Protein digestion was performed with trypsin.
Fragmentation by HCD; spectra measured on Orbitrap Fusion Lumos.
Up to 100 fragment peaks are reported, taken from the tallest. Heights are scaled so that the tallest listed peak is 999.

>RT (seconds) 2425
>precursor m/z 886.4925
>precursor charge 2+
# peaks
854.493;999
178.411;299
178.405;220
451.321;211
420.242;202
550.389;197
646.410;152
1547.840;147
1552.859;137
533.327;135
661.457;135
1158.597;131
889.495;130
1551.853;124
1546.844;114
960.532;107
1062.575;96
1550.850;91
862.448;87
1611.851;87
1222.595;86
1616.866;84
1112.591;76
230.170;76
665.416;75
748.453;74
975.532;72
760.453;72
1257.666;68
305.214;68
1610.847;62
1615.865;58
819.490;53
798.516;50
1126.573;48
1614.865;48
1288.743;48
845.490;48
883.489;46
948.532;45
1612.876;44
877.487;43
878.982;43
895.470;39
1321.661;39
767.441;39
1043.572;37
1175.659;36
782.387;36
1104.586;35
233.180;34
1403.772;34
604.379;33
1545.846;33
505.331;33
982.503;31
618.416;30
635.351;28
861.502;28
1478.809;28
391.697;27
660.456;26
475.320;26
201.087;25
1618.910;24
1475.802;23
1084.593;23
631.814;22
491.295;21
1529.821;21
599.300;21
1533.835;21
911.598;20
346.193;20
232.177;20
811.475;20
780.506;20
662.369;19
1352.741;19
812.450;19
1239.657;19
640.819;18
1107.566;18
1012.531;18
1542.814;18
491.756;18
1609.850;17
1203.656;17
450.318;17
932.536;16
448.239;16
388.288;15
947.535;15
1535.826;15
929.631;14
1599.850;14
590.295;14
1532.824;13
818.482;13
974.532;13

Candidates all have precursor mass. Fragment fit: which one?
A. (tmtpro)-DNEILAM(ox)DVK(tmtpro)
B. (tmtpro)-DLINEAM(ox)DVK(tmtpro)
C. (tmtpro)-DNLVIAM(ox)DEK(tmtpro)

Best fit: B
Totals of matched b and y ions: 12 for A, 18 for B and 4 for C.

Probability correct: 99%
Peaks accounted for:
mz,ion
305.214,whole tag
420.242,b1
451.321,y1
505.331,a2
533.327,b2
550.389,y2
618.416,a3
646.410,b3
665.416,y3
748.453,y4-64
760.453,b4
812.450,y4
819.490,y5-64
854.493,prec-64(2+)
861.502,a5
877.487,prec-18(2+)
883.489,y5
889.495,b5
932.536,a6
948.532,y6-64
960.532,b6
1012.531,y6
1043.572,b7-64
1062.575,y7-64
1107.566,b7
1126.573,y7
1158.597,b8-64
1175.659,y8-64
1222.595,b8
1239.657,y8
1257.666,b9-64
1288.743,y9-64
1321.661,b9
1352.741,y9